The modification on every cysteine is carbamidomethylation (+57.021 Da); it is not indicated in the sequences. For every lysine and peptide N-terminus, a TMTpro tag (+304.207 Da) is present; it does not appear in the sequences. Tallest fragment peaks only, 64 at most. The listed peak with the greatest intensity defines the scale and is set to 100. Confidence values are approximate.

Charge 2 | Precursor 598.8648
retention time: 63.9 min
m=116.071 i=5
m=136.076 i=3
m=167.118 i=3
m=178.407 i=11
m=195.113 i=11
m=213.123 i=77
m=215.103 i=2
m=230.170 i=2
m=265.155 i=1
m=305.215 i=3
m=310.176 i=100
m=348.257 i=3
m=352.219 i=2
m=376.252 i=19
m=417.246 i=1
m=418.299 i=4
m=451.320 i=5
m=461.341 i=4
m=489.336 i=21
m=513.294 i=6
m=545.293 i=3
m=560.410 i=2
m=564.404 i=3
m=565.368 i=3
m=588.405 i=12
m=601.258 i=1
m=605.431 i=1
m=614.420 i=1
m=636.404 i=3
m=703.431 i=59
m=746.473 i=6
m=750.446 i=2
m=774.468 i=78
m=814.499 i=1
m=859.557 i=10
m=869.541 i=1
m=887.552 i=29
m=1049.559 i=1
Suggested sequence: AIVDALPPP [near certain]
Modified residues: only the fixed ones
Chemical formula: C50[13C]7H94N10[15N]2O15
Monoisotopic mass: 1195.7137 Da
Precursor error: +1.1 ppm
Intensity explained: 88%
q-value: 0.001
Organism: Homo sapiens
Measured neutral mass: 1195.715 Da
Termini: one end was not made by the enzyme
Annotation: 116.071: y1, 195.113: y2-18, 213.123: y2, 215.103: int. VD, 305.215: cleaved tag, 310.176: y3, 348.257: a1, 376.252: b1, 461.341: a2, 489.336: b2, 560.410: a3, 588.405: b3, 703.431: b4, 746.473: a5, 774.468: b5, 859.557: a6, 869.541: b6-18, 887.552: b6

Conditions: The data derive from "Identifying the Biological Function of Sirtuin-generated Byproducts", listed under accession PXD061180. Source organism: Homo sapiens. Sample conditions: strain: HCT116; material: cell lysate; extract: soluble fraction after 48-58 °C heat gradient; multiplexed treatments: water control, O-acetyl-ADP-ribose, ADP-ribose, nicotinamide, NAD, AMP (1 mM each). The proteins were cleaved with trypsin. Fragment spectra were generated by HCD and measured on Orbitrap Fusion Lumos.